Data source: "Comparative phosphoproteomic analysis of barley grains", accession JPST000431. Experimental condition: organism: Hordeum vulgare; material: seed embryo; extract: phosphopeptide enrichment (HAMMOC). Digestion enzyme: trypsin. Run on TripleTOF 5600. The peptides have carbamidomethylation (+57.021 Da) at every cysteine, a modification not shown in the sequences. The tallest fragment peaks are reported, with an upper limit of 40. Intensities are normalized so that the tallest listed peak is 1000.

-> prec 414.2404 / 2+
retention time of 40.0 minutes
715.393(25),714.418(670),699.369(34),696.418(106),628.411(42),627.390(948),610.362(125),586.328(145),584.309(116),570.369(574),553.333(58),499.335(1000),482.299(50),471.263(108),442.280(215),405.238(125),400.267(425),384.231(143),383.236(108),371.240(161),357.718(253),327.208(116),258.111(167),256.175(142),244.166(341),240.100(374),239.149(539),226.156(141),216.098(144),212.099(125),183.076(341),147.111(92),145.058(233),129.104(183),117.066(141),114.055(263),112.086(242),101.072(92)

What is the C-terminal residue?
Lysine (K)

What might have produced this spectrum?
(+42.01)-ASGAVRPK
Match probability: 0.99
Lower-ranked matches: none in contention

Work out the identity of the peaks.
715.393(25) n/a,714.418(670) y(7),699.369(34) n/a,696.418(106) y(7)-H2O,628.411(42) n/a,627.390(948) y(6),610.362(125) y(6)-NH3,586.328(145) n/a,584.309(116) b(6),570.369(574) y(5),553.333(58) n/a,499.335(1000) y(4),482.299(50) y(4)-NH3,471.263(108) n/a,442.280(215) n/a,405.238(125) parent-H2O 2+,400.267(425) y(3),384.231(143) n/a,383.236(108) y(3)-NH3,371.240(161) n/a,357.718(253) y(7) 2+,327.208(116) n/a,258.111(167) b(3),256.175(142) internal VR,244.166(341) y(2),240.100(374) b(3)-H2O,239.149(539) n/a,226.156(141) y(2)-H2O,216.098(144) internal SGA,212.099(125) n/a,183.076(341) b(2)-H2O,147.111(92) y(1),145.058(233) n/a,129.104(183) y(1)-H2O,117.066(141) n/a,114.055(263) b(1),112.086(242) imm R-NH3,101.072(92) n/a

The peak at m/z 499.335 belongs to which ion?
m/z 499.335 is identified as y(4), representing the last 4 residues (VRPK), charge 1+.

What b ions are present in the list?
b1, b3 and b6.